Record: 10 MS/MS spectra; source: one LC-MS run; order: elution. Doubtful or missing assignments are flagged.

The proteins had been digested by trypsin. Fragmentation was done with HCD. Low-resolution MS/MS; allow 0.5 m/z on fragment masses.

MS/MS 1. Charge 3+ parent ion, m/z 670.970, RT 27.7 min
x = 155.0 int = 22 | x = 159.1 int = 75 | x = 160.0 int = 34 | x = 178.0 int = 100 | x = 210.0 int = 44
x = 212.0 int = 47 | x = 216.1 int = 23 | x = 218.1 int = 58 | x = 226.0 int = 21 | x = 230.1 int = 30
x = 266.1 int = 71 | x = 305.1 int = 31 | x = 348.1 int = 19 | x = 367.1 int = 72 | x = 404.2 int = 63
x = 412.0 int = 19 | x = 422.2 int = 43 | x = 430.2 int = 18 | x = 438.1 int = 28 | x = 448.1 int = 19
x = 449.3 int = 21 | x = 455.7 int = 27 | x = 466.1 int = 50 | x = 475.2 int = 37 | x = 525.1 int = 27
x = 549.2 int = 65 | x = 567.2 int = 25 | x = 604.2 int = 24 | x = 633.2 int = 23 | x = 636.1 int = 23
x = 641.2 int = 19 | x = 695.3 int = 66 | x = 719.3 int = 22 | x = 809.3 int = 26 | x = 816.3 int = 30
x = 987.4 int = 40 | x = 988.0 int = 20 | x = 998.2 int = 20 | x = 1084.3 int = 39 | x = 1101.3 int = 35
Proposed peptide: HQTVTQNTNGNN(-17.03)DEAWAK (confidence 40%); or HQTVTQNTNGN(-17.03)NDEAWAK (confidence 25%); or HQTVTQNTN(-17.03)GNNDEAWAK (confidence 10%)
Too few site-determining ions to place the modification firmly.
Explained peaks, assuming the first:
218.1  y2 +AK
404.2  y3 +W
475.2  y4 +A
604.2  y5 +E
719.3  y6 +D
816.3  y7 +N(-17.03)
987.4  y9 +GN
1101.3  y10 +N
266.1  b2 +HQ
367.1  b3 +T
466.1  b4 +V
567.2  b5 +T
695.3  b6 +Q
348.1  b6++
809.3  b7 +N
455.7  b8++ +T
448.1  b4-H2O
549.2  b5-H2O
438.1  a4
159.1  imm. W

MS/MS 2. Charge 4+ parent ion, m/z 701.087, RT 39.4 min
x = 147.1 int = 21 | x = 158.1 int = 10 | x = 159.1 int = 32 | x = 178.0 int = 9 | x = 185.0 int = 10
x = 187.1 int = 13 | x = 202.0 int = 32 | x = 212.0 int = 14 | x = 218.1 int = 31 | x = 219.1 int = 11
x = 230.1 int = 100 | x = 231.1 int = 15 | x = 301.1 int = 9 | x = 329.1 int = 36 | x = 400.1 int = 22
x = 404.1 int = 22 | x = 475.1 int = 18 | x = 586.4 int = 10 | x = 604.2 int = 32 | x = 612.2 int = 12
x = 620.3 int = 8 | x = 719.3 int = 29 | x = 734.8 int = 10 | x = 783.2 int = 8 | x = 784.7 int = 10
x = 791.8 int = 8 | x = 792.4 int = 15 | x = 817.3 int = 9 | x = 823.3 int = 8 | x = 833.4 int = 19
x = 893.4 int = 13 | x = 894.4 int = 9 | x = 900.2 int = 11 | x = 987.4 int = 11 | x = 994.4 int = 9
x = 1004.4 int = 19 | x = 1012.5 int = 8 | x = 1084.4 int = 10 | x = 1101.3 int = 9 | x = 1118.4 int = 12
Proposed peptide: (+57.02)-GDVAFVKHQTVTQNTNGNNDEAWAK (confidence 70%)
Explained peaks:
147.1  y1 +K
218.1  y2 +A
404.1  y3 +W
475.1  y4 +A
604.2  y5 +E
719.3  y6 +D
833.4  y7 +N
1004.4  y9 +GN
1118.4  y10 +N
230.1  b2 +(+57.02)-GD
329.1  b3 +V
400.1  b4 +A
620.3  b11++
734.8  b13++ +TQ
792.4  b14++ +N
987.4  y9-NH3
1101.3  y10-NH3
212.0  b2-H2O
893.4  b8-H2O
202.0  a2
301.1  a3
159.1  imm. W

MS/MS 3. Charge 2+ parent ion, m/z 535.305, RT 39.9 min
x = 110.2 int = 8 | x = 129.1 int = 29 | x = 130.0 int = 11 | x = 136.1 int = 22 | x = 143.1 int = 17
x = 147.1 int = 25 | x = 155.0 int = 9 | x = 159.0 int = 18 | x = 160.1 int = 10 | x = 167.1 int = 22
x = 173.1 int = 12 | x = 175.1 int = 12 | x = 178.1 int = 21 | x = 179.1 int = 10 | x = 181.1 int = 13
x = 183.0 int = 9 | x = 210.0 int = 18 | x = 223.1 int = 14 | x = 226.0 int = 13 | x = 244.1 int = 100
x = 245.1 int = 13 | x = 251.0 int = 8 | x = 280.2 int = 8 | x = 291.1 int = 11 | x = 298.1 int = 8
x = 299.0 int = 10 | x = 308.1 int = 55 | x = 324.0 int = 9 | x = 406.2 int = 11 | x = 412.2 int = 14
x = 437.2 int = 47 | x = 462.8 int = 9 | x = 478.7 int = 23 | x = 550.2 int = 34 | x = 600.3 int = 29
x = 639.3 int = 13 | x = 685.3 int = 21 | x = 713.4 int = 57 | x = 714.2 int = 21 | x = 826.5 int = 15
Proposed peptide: IH(+57.02)ELYLPK (confidence 70%)
Explained peaks:
147.1  y1 +K
244.1  y2 +P
308.1  b2 +IH(+57.02)
437.2  b3 +E
550.2  b4 +L
713.4  b5 +Y
826.5  b6 +L
129.1  y1-H2O
226.0  y2-H2O
280.2  a2
685.3  a5
136.1  imm. Y
714.2  b5 isotope

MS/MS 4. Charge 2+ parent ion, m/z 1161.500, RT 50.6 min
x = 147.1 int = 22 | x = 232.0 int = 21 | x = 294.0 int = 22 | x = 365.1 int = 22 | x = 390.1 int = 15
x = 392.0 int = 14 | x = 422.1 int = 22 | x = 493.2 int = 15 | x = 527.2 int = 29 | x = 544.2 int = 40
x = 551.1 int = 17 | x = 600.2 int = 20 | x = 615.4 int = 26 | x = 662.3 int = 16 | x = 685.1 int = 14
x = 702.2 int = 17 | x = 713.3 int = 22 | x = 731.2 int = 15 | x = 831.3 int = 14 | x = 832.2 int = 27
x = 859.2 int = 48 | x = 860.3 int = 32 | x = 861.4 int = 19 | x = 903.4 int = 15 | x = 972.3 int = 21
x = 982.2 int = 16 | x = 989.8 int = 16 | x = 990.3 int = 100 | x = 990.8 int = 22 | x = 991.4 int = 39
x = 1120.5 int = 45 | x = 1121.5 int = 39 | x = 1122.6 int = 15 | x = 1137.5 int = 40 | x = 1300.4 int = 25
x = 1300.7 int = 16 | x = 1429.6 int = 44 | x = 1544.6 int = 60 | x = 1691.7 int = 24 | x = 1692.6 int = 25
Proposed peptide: IN(+0.98)NC(+57.02)KFDEYFSAGC(+57.02)APGSQR (confidence 45%); or INN(+0.98)C(+57.02)KFDEYFSAGC(+57.02)APGSQR (confidence 35%)
Too few site-determining ions to place the modification firmly.
Explained peaks, assuming the first:
390.1  y3 +SQR
544.2  y5 +PG
615.4  y6 +A
832.2  y8 +GC(+57.02)
903.4  y9 +A
990.3  y10 +S
1137.5  y11 +F
1300.4  y12 +Y
1429.6  y13 +E
1544.6  y14 +D
1691.7  y15 +F
527.2  y5-NH3
972.3  y10-H2O
1120.5  y11-NH3
1121.5  y11-NH3 isotope
1692.6  y15 isotope

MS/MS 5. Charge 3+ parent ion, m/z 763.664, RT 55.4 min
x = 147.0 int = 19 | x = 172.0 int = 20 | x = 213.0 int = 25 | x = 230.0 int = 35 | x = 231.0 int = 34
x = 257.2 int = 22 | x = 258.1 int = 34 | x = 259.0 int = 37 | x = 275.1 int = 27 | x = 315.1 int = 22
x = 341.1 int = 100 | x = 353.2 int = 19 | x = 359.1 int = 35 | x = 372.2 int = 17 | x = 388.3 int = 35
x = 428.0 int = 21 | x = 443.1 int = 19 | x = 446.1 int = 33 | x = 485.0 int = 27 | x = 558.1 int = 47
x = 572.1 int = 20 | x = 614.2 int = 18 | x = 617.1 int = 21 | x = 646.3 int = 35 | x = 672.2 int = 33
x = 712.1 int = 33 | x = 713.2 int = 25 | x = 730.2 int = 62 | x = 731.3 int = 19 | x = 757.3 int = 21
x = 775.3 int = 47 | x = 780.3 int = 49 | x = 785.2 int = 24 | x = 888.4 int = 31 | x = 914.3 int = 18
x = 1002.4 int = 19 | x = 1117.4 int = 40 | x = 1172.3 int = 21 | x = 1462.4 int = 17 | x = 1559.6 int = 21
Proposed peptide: C(+39.99)SQSGNLPGC(+57.02)QDNLEEELQK (confidence 75%)
Explained peaks:
147.0  y1 +K
275.1  y2 +Q
388.3  y3 +L
259.0  y4++ +E
646.3  y5 +E
775.3  y6 +E
888.4  y7 +L
1002.4  y8 +N
1117.4  y9 +D
1559.6  y13
780.3  y13++
359.1  b3 +C(+39.99)SQ
446.1  b4 +S
617.1  b6 +GN
730.2  b7 +L
1172.3  b11
257.2  y2-H2O
258.1  y2-NH3
614.2  y10-H2O++
213.0  b2-H2O
341.1  b3-H2O
428.0  b4-H2O
485.0  b5-H2O
712.1  b7-H2O
731.3  b7 isotope

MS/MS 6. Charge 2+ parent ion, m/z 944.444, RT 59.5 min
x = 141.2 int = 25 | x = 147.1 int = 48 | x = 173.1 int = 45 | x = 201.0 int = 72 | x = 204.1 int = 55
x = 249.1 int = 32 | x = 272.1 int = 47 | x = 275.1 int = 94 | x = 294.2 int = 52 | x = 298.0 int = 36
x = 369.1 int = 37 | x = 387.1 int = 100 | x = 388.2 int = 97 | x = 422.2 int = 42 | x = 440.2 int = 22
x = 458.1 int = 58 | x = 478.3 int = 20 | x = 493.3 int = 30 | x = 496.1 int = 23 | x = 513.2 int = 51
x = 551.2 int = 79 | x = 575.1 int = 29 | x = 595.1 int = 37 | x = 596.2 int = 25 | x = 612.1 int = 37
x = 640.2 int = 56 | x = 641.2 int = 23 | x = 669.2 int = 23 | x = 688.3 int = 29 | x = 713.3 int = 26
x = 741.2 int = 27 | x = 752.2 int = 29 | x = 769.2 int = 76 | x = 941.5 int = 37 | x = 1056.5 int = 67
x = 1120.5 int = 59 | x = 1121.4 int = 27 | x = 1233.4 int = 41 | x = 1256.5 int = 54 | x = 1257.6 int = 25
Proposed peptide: GEADAM(+57.02)SLDGGYLYIAGK (confidence 30%)
Explained peaks:
147.1  y1 +K
204.1  y2 +G
275.1  y3 +A
551.2  y5 +YI
941.5  y9
1056.5  y10 +D
1256.5  y12 +SL
1257.6  y12 isotope

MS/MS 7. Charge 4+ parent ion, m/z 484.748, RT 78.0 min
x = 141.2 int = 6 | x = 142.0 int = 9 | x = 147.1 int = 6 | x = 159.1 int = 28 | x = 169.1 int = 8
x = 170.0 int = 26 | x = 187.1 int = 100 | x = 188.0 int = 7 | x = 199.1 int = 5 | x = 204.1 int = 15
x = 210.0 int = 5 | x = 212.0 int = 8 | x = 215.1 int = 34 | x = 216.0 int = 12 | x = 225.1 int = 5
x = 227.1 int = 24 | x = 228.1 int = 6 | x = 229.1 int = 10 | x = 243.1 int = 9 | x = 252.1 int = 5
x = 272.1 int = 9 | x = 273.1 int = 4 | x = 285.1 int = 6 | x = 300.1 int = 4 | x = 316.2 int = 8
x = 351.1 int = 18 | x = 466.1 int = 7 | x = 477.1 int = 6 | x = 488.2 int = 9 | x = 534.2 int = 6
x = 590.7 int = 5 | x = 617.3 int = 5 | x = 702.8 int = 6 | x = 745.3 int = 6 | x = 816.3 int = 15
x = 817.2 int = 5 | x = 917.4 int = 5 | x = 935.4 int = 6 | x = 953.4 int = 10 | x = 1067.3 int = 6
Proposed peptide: DVIWELLNHAQEHFGK (confidence 99%)
Formula: C89H130N24O25
Share of listed intensity explained: 61%
Bond coverage: 11 of 15
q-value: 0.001
Explained peaks:
147.1  y1 +K
204.1  y2 +G
351.1  y3 +F
488.2  y4 +H
617.3  y5 +E
745.3  y6 +Q
816.3  y7 +A
953.4  y8 +H
477.1  y8++
1067.3  y9 +N
534.2  y9++
590.7  y10++ +L
215.1  b2 +DV
935.4  y8-H2O
702.8  y12-H2O++
187.1  a2
300.1  a3
159.1  imm. W
817.2  y7 isotope

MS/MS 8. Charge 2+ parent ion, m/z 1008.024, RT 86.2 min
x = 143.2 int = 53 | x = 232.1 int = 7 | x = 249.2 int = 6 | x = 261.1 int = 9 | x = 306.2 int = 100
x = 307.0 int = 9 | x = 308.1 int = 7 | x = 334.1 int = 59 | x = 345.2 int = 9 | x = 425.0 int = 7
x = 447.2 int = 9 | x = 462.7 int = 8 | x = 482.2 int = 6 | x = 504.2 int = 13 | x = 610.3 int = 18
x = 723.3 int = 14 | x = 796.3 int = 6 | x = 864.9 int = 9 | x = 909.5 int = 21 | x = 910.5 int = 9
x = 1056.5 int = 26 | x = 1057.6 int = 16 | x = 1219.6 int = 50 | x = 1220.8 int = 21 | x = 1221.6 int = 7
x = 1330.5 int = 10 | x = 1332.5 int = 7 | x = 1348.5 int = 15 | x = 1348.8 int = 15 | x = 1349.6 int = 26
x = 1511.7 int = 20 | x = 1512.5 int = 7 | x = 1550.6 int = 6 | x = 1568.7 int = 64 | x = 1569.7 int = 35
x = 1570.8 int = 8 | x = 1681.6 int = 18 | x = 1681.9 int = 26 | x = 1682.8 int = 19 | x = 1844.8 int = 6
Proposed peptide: (+57.02)-LYLGYEYFSVIQHLGR (confidence 85%)
Formula: C96H139N23O25
Share of listed intensity explained: 81%
Bond coverage: 13 of 15
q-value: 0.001
Explained peaks:
232.1  y2 +GR
345.2  y3 +L
482.2  y4 +H
610.3  y5 +Q
723.3  y6 +I
909.5  y8 +SV
1056.5  y9 +F
1219.6  y10 +Y
1348.5  y11 +E
1511.7  y12 +Y
1568.7  y13 +G
1681.9  y14 +L
1844.8  y15 +Y
334.1  b2 +(+57.02)-LY
447.2  b3 +L
504.2  b4 +G
796.3  b6 +YE
1550.6  y13-H2O
143.2  a1
306.2  a2
910.5  y8 isotope
1057.6  y9 isotope
1220.8  y10 isotope
1512.5  y12 isotope
1569.7  y13 isotope
1682.8  y14 isotope

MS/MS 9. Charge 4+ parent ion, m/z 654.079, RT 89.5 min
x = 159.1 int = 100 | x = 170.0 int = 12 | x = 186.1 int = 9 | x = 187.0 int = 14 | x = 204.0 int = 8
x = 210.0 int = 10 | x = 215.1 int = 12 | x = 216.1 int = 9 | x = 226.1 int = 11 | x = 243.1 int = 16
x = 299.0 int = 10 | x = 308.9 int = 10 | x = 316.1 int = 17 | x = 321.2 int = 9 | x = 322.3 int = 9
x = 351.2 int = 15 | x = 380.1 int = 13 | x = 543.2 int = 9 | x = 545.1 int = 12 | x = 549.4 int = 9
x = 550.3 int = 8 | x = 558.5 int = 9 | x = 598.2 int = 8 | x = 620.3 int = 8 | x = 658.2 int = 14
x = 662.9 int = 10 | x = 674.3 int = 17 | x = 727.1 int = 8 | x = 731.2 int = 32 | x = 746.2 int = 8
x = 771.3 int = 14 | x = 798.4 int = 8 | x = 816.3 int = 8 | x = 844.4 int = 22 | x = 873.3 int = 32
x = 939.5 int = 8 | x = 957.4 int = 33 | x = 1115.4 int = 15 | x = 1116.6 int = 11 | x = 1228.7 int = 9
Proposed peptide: SVDGKEDLIWELLNQAQEH(+57.02)FGK (confidence 65%); or SVDGKEDLIWELLNQAQE(+57.02)HFGK (confidence 5%)
Too few site-determining ions to place the modification firmly.
Explained peaks, assuming the first:
204.0  y2 +GK
351.2  y3 +F
545.1  y4 +H(+57.02)
674.3  y5 +E
873.3  y7 +AQ
1115.4  y9 +NQ
771.3  y19+++
187.0  b2 +SV
731.2  b7
844.4  b8 +L
957.4  b9 +I
598.2  b6-H2O
939.5  b9-H2O
816.3  a8
1116.6  y9 isotope

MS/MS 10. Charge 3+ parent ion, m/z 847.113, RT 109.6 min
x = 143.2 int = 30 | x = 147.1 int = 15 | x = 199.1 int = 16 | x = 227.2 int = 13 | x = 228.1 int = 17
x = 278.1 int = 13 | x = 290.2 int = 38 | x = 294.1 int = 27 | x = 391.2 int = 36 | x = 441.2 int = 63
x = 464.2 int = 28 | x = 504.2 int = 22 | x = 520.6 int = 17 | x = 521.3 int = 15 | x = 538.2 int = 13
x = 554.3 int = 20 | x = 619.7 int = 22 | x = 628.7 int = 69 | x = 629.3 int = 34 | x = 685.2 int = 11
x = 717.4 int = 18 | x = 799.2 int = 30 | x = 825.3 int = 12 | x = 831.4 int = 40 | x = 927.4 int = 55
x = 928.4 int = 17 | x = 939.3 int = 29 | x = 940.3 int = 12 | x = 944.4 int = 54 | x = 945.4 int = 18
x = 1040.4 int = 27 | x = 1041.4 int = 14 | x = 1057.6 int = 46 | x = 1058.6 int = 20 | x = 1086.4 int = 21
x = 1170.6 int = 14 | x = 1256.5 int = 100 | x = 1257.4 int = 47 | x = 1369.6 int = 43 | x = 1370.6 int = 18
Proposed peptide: LFNDH(+57.02)DQLTDLILLNYIFFK (confidence 35%); or LFND(+57.02)HDQLTDLILLNYIFFK (confidence 15%); or (+57.02)-LFNDHDQLTDLILLNYIFFK (confidence 10%); or LFNDHD(+57.02)QLTDLILLNYIFFK (confidence 10%)
Too few site-determining ions to place the modification firmly.
Explained peaks, assuming the first:
147.1  y1 +K
294.1  y2 +F
441.2  y3 +F
554.3  y4 +I
278.1  y4++
717.4  y5 +Y
831.4  y6 +N
944.4  y7 +L
1057.6  y8 +L
1170.6  y9 +I
799.2  b6
927.4  b7 +Q
464.2  b7++
1040.4  b8 +L
520.6  b8++
1256.5  b10 +TD
628.7  b10++
1369.6  b11 +L
685.2  b11++
619.7  b10-H2O++
928.4  b7 isotope
945.4  y7 isotope
1041.4  b8 isotope
1058.6  y8 isotope
1257.4  b10 isotope
1370.6  b11 isotope